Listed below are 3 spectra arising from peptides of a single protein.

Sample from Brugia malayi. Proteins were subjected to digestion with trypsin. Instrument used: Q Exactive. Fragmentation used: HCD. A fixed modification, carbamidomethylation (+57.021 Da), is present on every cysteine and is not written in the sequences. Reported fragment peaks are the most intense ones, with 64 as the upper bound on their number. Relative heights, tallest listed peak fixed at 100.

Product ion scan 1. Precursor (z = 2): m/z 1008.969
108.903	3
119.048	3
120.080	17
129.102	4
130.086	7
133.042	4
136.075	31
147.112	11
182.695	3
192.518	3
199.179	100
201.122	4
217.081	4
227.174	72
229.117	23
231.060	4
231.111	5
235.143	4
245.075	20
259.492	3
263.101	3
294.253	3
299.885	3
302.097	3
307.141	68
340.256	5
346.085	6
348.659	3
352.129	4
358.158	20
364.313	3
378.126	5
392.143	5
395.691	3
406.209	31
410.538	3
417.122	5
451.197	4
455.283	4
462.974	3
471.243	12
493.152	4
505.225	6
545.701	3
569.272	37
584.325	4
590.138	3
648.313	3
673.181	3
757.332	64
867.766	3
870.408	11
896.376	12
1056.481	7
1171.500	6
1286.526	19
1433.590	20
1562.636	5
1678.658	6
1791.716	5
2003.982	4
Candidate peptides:
1. LIIDEFDDDAIGMYVCK [0.99]
Annotation:
imm(F)	120.080
y1-H2O	129.102
y1-NH3	130.086
imm(C(cam))	133.042
imm(Y)	136.075
y1	147.112
a2	199.179
int ID-CO	201.122
int DE-CO	217.081
b2	227.174
int ID	229.117
int DD	231.060
int DE	245.075
int FD	263.101
int DDA	302.097
y2	307.141
b3	340.256
int DDD	346.085
int GMY	352.129
int IDE	358.158
int FDD	378.126
int DEF	392.143
y3	406.209
int DDDA	417.122
int GMYV	451.197
b4	455.283
int IIDE	471.243
int FDDD	493.152
int IDEF	505.225
y4	569.272
b5	584.325
y6	757.332
y7	870.408
y9	1056.481
y10	1171.500
y11	1286.526
y12	1433.590
y13	1562.636

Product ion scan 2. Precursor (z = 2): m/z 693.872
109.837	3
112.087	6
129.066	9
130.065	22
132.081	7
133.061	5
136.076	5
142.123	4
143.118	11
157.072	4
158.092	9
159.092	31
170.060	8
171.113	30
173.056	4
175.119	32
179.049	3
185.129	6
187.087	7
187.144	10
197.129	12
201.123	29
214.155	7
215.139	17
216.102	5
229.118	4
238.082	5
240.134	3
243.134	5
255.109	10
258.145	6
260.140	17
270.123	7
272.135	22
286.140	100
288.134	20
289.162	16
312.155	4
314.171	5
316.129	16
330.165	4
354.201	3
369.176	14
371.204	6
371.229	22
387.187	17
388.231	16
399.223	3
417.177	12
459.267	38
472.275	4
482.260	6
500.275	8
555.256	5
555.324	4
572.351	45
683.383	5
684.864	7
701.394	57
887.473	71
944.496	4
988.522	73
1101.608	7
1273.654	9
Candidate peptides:
1. LGDITWEIAVNR [0.99]
Annotation:
imm(R-NH3)	112.087
a2	143.118
y1-NH3	158.092
imm(W)	159.092
b2	171.113
int GD	173.056
y1	175.119
int IA	185.129
int IT-CO	187.144
int IT-H2O	197.129
int DI-CO	201.123
int IT	215.139
int DI	229.118
int EI	243.134
a3	258.145
int TW-CO	260.140
int TW-H2O	270.123
y2-NH3	272.135
b3	286.140
int TW	288.134
y2	289.162
int DIT-H2O	312.155
int EIA	314.171
int WE	316.129
int DIT	330.165
y3-NH3	371.204
a4	371.229
int GDIT	387.187
y3	388.231
b4	399.223
int TWE	417.177
y4	459.267
a5	472.275
b5-H2O	482.260
b5	500.275
y5-NH3	555.324
y5	572.351
y6-H2O	683.383
prec-H2O++	684.864
y6	701.394
y7	887.473
y8	988.522
y9	1101.608
y11	1273.654

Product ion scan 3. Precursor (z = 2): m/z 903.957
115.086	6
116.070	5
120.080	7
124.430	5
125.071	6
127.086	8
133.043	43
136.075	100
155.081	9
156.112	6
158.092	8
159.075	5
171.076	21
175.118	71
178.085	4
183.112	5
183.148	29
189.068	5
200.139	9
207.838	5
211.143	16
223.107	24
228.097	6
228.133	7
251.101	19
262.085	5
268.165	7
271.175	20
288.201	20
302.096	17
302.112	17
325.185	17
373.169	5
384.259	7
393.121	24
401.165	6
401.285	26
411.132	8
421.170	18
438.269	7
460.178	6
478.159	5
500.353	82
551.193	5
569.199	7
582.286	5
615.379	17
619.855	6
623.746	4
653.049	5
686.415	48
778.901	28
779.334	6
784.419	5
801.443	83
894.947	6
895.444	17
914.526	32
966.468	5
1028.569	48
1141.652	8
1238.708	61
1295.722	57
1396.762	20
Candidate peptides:
1. YSCTGPLNIDADVILR [0.99]
Annotation:
int GP-CO	127.086
imm(C(cam))	133.043
imm(Y)	136.075
int GP	155.081
y1-NH3	158.092
int TG	159.075
y1	175.118
int PL-CO	183.148
int LN-CO	200.139
int PL	211.143
a2	223.107
int LN	228.133
b2	251.101
int CT	262.085
int GPL	268.165
y2-NH3	271.175
y2	288.201
int DAD	302.096
int PLN	325.185
y3-NH3	384.259
b3-H2O	393.121
int DADV	401.165
y3	401.285
b3	411.132
int PLNI	438.269
y4	500.353
b5-H2O	551.193
b5	569.199
y5	615.379
y11++	619.855
y6	686.415
y14++	778.901
b7	779.334
y7-NH3	784.419
y7	801.443
prec-H2O++	894.947
prec-NH3++	895.444
y8	914.526
y9	1028.569
y10	1141.652
y11	1238.708
y12	1295.722
y13	1396.762

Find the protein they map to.
UNC-52/Perlecan, putative (Bm8494, A0A4E9FES7).